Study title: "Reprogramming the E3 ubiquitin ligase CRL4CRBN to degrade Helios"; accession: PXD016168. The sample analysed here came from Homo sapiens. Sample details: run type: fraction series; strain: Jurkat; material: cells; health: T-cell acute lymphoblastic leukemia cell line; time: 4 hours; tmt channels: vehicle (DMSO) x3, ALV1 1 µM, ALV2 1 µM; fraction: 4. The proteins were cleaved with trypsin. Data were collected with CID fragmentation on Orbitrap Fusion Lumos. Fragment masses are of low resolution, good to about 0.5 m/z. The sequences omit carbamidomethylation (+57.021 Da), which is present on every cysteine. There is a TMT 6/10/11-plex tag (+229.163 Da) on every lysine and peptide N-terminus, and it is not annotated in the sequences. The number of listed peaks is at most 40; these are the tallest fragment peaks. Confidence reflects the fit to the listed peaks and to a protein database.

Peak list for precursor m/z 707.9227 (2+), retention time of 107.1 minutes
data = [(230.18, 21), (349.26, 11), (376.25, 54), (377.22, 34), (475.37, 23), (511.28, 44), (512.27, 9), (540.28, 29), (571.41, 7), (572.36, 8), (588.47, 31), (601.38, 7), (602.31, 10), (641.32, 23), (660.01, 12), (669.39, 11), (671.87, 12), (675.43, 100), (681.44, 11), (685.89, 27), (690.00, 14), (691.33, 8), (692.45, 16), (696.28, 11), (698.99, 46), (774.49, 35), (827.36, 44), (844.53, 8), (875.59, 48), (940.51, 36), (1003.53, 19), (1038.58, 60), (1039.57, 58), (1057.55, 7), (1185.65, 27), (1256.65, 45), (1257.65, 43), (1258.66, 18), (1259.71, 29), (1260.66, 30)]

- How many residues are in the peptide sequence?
  8 residues in total.

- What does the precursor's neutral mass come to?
  The neutral mass is 1413.831 Da, from (m/z − 1.00728) × 2.

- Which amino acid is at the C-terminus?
  K, that is, lysine.

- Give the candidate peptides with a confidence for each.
  FYTGELVK, probability 99%

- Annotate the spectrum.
  a1 (349.26), y1 (376.25), y2 (475.37), b2 (540.28), y3-17 (571.41), y3 (588.47), b3 (641.32), prec-18^2+ (698.99), y5 (774.49), b5 (827.36), y6 (875.59), b6 (940.51), y7 (1038.58)

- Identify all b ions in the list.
  b2, b3, b5 and b6.

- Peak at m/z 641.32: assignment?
  Assignment for m/z 641.32: b3, i.e. the first 3 residues (FYT), charge 1+.